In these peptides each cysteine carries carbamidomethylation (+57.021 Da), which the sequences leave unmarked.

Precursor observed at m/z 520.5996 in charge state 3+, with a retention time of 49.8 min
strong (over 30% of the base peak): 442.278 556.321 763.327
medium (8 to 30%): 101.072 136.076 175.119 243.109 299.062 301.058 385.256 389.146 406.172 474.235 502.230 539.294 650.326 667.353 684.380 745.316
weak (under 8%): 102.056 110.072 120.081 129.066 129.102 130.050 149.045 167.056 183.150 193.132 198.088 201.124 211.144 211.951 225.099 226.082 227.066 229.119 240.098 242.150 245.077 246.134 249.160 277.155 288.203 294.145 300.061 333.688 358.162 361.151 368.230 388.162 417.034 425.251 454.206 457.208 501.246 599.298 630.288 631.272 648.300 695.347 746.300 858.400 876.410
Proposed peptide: QNYIEDLQNGPIR
Estimated confidence: very high
Other possibilities: n/a
Mods: none | Chemical formula: C67H106N20O23 | Monoisotopic mass: 1558.7740 Da | Bonds covered: 10 of 12 | Protein match: RNA/RNP complex-1-interacting phosphatase (DUSP11, O75319) | Protein positions: 193-205 | Neutral mass: 1558.777 Da
Assigned peaks: {"101.07": "a1+", "102.06": "imm(E)", "136.08": "imm(Y)", "175.12": "y1+", "183.15": "PI-CO internal", "193.13": "y3++", "201.12": "DL-CO internal", "211.14": "PI internal", "225.10": "b2-H2O+", "226.08": "b2-NH3+", "227.07": "ED-H2O internal", "229.12": "DL internal", "242.15": "LQ internal", "243.11": "b2+", "245.08": "ED internal", "249.16": "YI-CO internal", "277.16": "YI internal", "288.20": "y2+", "358.16": "IED internal", "368.23": "y3-NH3+", "385.26": "y3+", "388.16": "b3-H2O+", "389.15": "b3-NH3+", "406.17": "b3+", "425.25": "y4-NH3+", "442.28": "y4+", "501.25": "b4-H2O+", "502.23": "b4-NH3+", "539.29": "y5-NH3+", "556.32": "y5+", "630.29": "b5-H2O+", "631.27": "b5-NH3+", "648.30": "b5+", "667.35": "y6-NH3+", "684.38": "y6+", "745.32": "b6-H2O+", "746.30": "b6-NH3+", "763.33": "b6+", "858.40": "b7-H2O+", "876.41": "b7+"}

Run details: The sample derives from Homo sapiens. Experimental condition: strain: U2OS; material: cells; method: Q Exactive HF; fraction: F3. Digested with trypsin. These are HCD spectra.